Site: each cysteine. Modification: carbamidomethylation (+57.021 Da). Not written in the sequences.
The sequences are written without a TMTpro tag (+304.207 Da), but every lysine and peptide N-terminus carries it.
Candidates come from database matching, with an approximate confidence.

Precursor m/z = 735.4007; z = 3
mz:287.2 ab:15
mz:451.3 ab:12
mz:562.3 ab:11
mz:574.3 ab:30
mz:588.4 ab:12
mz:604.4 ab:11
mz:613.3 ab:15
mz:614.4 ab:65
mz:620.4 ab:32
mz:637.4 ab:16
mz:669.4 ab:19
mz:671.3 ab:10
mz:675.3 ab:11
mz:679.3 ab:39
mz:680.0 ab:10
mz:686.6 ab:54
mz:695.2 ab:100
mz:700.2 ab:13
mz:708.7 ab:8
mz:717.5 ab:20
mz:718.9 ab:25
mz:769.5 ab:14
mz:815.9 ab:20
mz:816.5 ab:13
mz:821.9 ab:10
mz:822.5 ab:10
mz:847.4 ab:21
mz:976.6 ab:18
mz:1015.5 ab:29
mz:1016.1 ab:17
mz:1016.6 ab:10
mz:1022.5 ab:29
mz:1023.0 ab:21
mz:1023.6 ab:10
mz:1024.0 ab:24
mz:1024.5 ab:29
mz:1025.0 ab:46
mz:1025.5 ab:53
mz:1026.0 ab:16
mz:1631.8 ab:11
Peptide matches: {"QELGDELQSLVDELRR": 0.90}
Monoisotopic mass: 2203.1769 Da
Intensity explained: 29%
Bond coverage: 6 of 15
Measured neutral mass: 2203.180 Da
Order not fixed by the main ion series: Q1-E2, G4-D5, L7-D12, E13-R15
Peak labels:
  287.2 y4^2
  562.3 b2
  614.4 y10^2
  671.3 y5-17
  675.3 b3
  679.3 y11^2
  769.5 y6-18
  816.5 b12^2
  821.9 y14^2
  847.4 b5
  976.6 b6
  1015.5 b15^2
  1631.8 b12

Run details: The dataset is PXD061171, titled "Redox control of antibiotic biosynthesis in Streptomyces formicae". Sample origin: Streptomyces formicae. The sample: material: whole-cell biomass; medium: SFM agar; time: 5 days growth. Proteolytic enzyme: trypsin. Mass spectrometer Orbitrap Eclipse, fragmentation CID. The fragment scans are low resolution (about ±0.5 m/z).